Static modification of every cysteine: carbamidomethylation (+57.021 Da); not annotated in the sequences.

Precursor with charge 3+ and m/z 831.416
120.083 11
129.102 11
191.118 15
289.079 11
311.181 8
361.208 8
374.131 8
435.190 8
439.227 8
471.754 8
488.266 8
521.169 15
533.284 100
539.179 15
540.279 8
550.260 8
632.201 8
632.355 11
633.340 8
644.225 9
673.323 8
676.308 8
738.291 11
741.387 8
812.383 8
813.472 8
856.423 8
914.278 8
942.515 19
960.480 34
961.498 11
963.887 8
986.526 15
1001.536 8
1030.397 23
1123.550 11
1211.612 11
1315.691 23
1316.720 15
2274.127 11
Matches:
1) AFDTSSEPDVKPYLPEEILWR, 90%
Modified residues: none; Molecular formula: C115H170N26O36; Theoretical neutral mass: 2491.2271 Da; Intensity explained: 20%; Bonds covered: 5 of 20; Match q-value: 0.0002; Neutral mass: 2491.226 Da; Order taken from the database: A1-F2, D3-T4, S5-E7, P8-K11, P12-L14, P15-R21
Fragment ions:
1315.691 → y10
942.515 → y7
191.118 → a2
120.083 → imm F
738.291 → b7
2274.127 → y19
435.190 → b4
471.754 → y7^2

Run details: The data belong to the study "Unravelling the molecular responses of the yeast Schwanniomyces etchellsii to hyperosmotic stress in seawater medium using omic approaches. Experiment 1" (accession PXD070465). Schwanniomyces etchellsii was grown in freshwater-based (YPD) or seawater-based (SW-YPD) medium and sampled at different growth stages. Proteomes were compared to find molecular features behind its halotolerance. Sample conditions: organism: Schwanniomyces etchellsii; strain: CECT 11406; material: yeast cells. Protein cleavage by trypsin. Run on TripleTOF 6600+.